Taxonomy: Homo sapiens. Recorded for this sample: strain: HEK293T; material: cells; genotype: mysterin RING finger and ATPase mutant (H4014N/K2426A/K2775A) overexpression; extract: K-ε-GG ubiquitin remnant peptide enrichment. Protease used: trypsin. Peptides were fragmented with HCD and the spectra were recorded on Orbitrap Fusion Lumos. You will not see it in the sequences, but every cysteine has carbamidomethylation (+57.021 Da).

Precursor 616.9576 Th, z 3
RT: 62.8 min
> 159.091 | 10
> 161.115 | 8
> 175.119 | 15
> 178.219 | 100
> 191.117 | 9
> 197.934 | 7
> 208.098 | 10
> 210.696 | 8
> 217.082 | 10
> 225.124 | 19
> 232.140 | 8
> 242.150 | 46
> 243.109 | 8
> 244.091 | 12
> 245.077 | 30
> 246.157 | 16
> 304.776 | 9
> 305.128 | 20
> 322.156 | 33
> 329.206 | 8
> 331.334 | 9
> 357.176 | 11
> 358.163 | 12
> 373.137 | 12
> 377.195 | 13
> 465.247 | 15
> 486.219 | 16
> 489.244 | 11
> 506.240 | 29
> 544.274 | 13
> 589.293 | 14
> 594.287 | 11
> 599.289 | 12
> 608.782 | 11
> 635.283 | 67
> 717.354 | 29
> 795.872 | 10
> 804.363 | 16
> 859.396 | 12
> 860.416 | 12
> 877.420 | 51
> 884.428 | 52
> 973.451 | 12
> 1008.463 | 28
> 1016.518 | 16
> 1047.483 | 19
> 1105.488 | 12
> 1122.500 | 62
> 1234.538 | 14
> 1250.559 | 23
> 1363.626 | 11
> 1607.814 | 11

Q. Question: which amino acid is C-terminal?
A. The residue is arginine (R).

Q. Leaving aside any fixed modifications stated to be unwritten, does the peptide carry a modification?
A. Yes; a diglycine remnant of ubiquitin on K9.

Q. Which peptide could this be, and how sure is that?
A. {"LQDEIQNMK(+114.04)EEMAR": "99%"}

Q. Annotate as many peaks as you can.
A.
m/z 635.283: y5
m/z 1122.500: y8
m/z 877.420: y6
m/z 242.150: b2
m/z 245.077: internal DE
m/z 506.240: y4
m/z 1008.463: y7
m/z 1250.559: y9
m/z 225.124: b2-NH3
m/z 246.157: y2
m/z 804.363: y12^2
m/z 486.219: b4
m/z 175.119: y1
m/z 377.195: y3
m/z 373.137: internal QDE
m/z 1105.488: y8-NH3
m/z 358.163: internal DEI
m/z 244.091: internal QD
m/z 859.396: y6-H2O
m/z 599.289: b9-NH3^2
m/z 357.176: b3
m/z 1363.626: y10
m/z 217.082: internal DE-CO
m/z 243.109: internal QN

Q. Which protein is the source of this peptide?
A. Vimentin (VIM, P08670), residues 365 to 378.

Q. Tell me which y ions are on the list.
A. y1, y2, y3, y4, y5, y6, y7, y8, y9, y10 and y12.

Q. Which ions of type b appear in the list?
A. b2, b3 and b4.